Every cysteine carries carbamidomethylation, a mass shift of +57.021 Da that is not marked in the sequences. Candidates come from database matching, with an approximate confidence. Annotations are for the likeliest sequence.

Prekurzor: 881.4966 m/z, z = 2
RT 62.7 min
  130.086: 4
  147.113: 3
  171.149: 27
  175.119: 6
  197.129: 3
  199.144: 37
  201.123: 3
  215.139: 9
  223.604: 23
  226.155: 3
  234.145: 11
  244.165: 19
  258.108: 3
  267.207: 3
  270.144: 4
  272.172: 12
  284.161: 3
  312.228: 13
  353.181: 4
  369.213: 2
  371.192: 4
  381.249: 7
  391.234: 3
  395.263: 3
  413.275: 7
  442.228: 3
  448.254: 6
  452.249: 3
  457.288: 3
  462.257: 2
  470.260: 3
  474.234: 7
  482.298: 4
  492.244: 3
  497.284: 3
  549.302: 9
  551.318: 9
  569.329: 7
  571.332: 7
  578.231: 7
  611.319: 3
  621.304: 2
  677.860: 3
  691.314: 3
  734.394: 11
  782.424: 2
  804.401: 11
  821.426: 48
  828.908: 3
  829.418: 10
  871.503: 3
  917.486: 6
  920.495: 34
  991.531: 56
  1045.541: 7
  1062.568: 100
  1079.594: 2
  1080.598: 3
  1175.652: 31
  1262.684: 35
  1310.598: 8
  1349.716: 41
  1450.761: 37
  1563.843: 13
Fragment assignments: 175.119 y1; 272.172 y2; 457.288 y4; 571.332 y5; 734.394 y6; 821.426 y7; 920.495 y8; 991.531 y9; 1062.568 y10; 1175.652 y11; 1262.684 y12; 1349.716 y13; 1450.761 y14; 1563.843 y15; 782.424 y15++; 199.144 b2; 312.228 b3; 413.275 b4; 804.401 y7-NH3; 1045.541 y10-NH3; 395.263 b4-H2O; 482.298 b5-H2O; 569.329 b6-H2O; 171.149 a2; 197.129 LT-H2O internal; 201.123 SI internal; 215.139 LT internal; 226.155 KP internal
Best candidate: VVLTSSIAAVSYNGKPR
Posterior probability: 99%
Mods: none | Formula: C78H132N22O24 | Theoretical neutral mass: 1760.9785 Da | Precursor error: +0.1 ppm | Intensity explained: 75% | Protein: Dihydroflavonol-4-reductase (KK1_001454, A0A151SKC4) | Protein positions: 124-140 | Residues whose order the peaks leave open: G14-K15

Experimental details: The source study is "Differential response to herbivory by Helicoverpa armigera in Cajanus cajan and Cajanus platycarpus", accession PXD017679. The biological source of the sample is Cajanus cajan. Sample details: material: leaf. Proteins were proteolysed with trypsin. Instrument of acquisition: Q Exactive HF.